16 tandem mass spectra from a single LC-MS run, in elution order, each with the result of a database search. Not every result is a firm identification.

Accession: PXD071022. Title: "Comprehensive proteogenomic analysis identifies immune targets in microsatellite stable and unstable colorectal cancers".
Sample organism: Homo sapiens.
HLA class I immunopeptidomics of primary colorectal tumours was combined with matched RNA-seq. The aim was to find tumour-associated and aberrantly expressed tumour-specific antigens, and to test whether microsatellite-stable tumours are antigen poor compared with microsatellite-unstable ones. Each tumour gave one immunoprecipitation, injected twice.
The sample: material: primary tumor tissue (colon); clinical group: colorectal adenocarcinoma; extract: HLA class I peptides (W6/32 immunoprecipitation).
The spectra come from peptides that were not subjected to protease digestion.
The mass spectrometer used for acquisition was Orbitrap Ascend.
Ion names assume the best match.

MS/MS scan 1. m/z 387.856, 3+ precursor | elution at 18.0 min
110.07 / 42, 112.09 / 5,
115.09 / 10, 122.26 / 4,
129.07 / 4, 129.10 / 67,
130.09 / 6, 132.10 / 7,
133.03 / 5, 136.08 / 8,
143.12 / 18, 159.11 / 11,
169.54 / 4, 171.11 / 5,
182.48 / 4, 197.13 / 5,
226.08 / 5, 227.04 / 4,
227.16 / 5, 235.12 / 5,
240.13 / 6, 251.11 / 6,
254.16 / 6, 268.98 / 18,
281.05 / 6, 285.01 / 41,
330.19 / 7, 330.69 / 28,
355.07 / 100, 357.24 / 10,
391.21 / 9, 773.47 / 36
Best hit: unidentified

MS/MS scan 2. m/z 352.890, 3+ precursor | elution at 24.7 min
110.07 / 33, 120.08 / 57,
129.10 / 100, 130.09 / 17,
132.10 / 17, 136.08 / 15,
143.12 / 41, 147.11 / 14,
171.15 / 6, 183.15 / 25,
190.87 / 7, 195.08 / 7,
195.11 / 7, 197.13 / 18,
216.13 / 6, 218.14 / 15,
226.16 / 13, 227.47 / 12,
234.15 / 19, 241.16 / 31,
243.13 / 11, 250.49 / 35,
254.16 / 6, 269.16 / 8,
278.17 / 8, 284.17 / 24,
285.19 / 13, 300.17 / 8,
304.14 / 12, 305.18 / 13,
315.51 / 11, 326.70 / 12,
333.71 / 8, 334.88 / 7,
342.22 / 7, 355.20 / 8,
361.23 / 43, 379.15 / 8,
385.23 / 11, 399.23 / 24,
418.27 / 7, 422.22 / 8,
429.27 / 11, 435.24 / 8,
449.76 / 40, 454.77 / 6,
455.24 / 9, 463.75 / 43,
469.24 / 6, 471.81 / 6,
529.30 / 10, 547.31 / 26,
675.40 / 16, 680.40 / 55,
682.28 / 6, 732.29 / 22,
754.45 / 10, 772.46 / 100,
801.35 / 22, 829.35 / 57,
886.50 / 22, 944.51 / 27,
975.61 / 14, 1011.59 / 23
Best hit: unidentified
Several fragments fit a peptide of similar m/z: AVNPKEIASK (3+, m/z 352.87): y1 147.11, y2 234.15, y3 305.18, y4 418.27, y5 547.31, y6 675.40, y7 772.46, y8 886.50

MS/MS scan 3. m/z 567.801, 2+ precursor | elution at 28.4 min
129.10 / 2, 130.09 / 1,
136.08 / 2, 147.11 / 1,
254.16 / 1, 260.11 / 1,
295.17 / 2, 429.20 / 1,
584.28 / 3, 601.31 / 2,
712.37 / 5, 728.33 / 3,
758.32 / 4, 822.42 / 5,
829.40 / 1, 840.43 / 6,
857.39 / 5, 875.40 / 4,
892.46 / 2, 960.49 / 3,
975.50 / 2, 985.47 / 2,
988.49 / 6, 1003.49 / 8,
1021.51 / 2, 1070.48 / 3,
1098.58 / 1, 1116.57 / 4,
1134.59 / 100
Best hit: no reliable match

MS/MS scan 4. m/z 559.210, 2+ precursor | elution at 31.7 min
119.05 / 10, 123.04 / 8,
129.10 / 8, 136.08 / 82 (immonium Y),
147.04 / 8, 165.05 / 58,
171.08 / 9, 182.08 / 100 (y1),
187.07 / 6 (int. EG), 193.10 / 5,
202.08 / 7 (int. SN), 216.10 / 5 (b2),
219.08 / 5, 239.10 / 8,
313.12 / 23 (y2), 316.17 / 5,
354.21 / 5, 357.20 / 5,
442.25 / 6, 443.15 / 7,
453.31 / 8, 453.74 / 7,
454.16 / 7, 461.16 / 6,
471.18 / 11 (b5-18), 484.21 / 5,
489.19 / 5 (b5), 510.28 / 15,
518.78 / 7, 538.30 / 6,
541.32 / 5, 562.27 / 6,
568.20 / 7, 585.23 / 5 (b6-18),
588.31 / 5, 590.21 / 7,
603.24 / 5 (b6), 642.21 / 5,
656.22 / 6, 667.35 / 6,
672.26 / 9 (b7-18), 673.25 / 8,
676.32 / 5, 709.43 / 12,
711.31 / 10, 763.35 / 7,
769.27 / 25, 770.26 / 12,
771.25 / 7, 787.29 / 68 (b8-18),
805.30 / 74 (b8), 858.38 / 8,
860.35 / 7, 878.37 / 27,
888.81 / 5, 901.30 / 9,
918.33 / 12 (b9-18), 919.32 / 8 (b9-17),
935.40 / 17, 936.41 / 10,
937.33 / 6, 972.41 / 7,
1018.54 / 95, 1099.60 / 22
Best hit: QSEGSNSDMY (95%)
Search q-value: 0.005

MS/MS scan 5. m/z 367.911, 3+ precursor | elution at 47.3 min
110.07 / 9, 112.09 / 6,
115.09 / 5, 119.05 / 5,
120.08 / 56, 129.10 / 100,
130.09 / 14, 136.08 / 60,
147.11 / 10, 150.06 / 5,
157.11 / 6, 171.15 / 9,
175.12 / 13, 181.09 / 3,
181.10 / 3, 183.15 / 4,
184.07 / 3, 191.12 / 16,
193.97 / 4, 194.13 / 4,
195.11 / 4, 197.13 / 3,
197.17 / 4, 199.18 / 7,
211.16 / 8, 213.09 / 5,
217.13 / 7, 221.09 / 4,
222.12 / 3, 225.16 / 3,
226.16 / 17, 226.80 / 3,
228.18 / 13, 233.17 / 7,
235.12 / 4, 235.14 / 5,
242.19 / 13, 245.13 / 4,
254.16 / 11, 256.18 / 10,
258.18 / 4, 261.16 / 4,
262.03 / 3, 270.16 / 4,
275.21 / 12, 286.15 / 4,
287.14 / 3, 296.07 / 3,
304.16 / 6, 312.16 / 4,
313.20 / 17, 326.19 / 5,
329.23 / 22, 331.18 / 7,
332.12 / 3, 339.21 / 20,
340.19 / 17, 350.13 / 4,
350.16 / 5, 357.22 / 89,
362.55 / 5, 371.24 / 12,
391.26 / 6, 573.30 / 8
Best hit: no confident match

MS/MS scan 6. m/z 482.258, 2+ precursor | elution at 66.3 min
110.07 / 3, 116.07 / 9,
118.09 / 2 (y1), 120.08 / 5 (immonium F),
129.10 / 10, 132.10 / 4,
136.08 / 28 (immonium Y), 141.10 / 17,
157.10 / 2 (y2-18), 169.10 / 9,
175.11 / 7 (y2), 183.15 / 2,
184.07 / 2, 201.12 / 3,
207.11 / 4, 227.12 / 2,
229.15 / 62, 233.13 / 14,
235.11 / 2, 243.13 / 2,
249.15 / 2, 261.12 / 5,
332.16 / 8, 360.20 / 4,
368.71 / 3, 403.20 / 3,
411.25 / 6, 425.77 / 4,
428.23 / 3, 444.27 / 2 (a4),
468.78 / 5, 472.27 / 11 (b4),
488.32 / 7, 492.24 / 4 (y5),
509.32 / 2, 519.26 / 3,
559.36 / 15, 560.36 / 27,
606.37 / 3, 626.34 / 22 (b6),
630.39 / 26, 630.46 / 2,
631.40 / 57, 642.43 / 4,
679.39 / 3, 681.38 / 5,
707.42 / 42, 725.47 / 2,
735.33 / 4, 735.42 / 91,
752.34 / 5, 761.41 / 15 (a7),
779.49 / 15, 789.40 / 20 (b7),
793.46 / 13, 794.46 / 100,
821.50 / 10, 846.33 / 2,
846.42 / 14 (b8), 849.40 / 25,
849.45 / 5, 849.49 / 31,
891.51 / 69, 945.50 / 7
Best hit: RPAFPGYGV (70%); or another sequence or form (30%)
Probably co-isolated: APYAASRLL (2+, m/z 481.28): y1 132.10, b2 169.10, b3 332.16, b4 403.20, y4 488.32, y5 559.36, y6 630.39, y7 793.46

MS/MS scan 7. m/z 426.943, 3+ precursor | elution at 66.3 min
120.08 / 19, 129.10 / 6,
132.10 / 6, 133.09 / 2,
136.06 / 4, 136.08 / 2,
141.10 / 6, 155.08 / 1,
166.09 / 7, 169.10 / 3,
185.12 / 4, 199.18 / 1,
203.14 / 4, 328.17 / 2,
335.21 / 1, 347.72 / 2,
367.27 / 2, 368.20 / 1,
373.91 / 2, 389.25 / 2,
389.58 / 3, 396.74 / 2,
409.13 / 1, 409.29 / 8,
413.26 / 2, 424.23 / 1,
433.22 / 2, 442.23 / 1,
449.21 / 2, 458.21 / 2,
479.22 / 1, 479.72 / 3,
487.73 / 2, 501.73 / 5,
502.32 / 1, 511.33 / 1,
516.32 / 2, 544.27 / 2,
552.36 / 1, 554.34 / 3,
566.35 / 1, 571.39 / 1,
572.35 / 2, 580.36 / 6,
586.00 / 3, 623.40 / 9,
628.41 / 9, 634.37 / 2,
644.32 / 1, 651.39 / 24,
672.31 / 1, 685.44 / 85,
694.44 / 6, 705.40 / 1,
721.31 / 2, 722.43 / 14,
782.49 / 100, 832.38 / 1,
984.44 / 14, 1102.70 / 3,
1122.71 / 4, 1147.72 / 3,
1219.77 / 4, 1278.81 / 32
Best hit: unknown

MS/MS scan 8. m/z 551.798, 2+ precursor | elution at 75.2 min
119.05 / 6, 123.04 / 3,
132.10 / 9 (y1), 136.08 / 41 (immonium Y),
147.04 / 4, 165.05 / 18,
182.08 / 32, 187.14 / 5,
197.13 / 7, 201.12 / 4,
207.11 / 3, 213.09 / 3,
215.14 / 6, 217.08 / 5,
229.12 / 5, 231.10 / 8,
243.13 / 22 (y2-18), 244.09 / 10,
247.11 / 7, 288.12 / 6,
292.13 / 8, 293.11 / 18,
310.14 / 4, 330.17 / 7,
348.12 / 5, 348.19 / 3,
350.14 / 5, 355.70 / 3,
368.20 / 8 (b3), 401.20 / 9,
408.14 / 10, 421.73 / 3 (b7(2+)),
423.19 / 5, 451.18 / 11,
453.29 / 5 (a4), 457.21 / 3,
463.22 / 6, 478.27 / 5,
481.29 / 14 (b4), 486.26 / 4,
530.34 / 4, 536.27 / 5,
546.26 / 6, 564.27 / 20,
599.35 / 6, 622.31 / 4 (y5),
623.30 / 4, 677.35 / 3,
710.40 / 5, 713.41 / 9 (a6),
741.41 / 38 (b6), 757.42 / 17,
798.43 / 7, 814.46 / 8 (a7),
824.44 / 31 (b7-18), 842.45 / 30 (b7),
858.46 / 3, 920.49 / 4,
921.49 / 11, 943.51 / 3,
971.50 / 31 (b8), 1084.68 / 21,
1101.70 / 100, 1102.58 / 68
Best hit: NPRIPYTEL (85%); or another sequence or form (15%)
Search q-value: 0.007

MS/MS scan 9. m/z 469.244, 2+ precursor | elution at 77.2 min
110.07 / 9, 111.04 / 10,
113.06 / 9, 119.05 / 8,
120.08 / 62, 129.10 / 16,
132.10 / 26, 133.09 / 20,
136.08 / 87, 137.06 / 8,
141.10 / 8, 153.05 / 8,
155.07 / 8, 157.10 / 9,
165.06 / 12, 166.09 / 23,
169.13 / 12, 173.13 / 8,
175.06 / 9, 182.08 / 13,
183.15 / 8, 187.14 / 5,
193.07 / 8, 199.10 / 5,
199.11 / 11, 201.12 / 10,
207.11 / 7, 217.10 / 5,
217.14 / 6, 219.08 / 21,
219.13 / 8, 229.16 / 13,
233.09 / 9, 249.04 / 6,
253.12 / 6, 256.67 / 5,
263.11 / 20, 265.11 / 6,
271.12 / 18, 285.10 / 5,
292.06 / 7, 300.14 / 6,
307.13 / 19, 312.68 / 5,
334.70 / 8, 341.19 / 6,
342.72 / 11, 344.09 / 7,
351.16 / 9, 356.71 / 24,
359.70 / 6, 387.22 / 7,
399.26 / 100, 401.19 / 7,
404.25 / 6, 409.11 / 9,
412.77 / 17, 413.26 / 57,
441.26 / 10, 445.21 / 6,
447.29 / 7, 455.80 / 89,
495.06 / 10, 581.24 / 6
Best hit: no peptide assigned

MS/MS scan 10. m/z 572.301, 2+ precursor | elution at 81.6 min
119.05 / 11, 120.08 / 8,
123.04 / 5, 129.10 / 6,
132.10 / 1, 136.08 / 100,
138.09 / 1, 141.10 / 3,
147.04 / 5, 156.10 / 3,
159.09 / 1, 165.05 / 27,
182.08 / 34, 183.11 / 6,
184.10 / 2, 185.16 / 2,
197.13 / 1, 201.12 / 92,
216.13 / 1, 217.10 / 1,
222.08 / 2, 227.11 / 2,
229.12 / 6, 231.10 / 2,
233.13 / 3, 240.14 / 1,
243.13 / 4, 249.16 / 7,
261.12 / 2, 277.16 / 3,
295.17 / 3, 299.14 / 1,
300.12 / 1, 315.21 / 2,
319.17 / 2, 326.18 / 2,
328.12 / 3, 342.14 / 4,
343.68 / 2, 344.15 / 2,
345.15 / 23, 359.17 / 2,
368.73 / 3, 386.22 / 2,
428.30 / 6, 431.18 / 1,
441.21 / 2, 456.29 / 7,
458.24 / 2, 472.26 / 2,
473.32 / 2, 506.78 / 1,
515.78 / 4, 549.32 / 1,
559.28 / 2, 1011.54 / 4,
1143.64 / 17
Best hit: not identified

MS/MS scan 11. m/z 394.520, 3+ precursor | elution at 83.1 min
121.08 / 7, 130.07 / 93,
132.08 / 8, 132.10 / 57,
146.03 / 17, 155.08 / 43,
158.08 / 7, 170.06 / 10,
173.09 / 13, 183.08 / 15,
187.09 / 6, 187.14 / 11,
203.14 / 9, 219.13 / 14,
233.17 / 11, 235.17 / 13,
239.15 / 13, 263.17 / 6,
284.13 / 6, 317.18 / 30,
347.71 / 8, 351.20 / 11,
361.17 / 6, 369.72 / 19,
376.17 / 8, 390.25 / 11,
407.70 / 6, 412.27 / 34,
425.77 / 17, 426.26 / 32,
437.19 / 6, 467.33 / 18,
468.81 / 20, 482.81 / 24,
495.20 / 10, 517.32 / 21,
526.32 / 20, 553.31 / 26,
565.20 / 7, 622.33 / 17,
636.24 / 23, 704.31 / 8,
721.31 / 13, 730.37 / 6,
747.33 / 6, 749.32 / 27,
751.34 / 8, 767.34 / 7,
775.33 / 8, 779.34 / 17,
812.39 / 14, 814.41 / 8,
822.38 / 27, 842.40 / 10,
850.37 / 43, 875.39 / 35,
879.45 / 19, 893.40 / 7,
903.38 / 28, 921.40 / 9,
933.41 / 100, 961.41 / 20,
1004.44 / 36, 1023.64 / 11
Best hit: unassigned

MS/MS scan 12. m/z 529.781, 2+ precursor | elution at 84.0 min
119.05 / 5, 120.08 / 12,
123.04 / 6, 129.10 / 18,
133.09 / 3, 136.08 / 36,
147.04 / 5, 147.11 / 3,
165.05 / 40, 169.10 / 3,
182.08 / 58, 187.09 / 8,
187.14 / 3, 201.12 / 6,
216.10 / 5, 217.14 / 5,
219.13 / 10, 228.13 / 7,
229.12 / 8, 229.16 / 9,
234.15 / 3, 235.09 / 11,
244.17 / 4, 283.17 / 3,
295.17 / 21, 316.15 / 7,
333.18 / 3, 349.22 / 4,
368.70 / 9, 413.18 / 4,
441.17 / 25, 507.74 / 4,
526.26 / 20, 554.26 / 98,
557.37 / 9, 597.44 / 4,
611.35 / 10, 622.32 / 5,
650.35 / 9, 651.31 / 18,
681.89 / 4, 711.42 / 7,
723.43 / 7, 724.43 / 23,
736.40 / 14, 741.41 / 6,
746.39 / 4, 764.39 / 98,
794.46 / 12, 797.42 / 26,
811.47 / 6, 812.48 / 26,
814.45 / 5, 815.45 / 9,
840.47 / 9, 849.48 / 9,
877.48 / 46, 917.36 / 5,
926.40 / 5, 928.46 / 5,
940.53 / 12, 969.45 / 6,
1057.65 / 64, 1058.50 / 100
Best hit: no peptide assigned

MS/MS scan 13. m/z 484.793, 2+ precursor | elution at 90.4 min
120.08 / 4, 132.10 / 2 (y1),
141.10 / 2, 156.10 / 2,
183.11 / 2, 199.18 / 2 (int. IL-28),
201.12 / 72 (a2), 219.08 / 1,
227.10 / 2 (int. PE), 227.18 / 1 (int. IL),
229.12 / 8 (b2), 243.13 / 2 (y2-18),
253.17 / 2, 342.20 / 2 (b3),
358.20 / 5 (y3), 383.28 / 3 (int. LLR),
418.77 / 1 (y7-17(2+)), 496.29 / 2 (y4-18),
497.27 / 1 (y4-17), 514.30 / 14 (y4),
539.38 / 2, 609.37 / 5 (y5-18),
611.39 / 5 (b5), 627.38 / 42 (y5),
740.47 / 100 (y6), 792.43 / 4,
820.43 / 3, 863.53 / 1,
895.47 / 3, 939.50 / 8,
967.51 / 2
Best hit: DILLRPEL (90%)
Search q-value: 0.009

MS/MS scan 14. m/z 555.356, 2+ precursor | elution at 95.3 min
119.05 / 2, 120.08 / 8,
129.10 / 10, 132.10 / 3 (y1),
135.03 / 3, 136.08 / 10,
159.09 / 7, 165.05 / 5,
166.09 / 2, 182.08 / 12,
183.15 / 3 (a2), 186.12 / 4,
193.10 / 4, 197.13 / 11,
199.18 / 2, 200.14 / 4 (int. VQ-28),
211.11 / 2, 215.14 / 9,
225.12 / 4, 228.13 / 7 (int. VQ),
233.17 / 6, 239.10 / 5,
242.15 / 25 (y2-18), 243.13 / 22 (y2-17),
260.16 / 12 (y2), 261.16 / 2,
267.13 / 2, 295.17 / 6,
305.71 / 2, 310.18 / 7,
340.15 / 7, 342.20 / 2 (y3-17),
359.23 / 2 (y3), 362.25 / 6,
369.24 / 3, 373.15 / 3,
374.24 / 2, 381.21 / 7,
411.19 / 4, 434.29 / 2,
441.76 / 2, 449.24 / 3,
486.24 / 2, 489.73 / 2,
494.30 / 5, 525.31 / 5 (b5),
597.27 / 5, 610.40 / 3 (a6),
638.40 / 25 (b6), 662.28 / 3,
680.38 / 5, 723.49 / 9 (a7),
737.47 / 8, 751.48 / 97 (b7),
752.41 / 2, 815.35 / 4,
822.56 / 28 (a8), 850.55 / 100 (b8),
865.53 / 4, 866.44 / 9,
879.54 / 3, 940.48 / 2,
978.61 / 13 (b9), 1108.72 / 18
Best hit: LPRSALLVQL (95%)
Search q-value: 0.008
Probably co-isolated: ELDAWLAKY (2+, m/z 554.79): y1 182.08, y2 310.18, y3 381.21, y4 494.30, y5 680.38, y7 866.44

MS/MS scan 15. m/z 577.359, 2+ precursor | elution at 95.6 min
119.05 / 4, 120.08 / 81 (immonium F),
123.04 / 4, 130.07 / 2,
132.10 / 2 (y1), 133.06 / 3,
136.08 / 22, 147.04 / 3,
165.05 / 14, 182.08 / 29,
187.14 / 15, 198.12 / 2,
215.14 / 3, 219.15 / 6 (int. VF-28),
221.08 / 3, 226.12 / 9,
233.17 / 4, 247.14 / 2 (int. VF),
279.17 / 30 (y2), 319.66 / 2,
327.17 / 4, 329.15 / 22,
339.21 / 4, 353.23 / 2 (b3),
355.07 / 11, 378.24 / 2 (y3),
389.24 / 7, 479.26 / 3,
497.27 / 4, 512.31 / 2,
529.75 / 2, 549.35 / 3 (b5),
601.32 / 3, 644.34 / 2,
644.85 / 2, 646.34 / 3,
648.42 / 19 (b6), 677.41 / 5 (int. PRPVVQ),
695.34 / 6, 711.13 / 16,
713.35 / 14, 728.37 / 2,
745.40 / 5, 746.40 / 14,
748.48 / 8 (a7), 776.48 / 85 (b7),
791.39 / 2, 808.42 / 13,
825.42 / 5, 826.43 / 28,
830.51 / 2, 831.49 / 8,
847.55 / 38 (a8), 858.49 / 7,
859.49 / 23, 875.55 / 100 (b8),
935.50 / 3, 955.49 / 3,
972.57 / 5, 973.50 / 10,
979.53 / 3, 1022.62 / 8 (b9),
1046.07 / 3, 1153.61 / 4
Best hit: VPRPVVQVFI (95%)
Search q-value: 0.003

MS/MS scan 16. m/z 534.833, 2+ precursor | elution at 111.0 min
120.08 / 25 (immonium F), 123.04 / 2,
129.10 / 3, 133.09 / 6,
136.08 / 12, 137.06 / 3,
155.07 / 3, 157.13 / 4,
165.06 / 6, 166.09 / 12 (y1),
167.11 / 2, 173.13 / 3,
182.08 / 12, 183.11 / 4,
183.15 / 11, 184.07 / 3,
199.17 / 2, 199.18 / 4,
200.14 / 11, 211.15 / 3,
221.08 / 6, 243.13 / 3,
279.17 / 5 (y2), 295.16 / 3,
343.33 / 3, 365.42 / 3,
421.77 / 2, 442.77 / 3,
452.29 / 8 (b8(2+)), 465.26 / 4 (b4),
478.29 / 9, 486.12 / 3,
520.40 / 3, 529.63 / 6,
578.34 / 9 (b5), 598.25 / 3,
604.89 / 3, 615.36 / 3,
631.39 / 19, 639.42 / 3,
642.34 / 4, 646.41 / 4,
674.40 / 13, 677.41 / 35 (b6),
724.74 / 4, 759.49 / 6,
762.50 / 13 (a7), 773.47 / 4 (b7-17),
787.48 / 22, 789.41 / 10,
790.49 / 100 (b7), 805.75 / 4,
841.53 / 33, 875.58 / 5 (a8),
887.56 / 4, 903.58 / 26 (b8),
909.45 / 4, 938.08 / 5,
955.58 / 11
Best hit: RPPNIVLIF (90%)
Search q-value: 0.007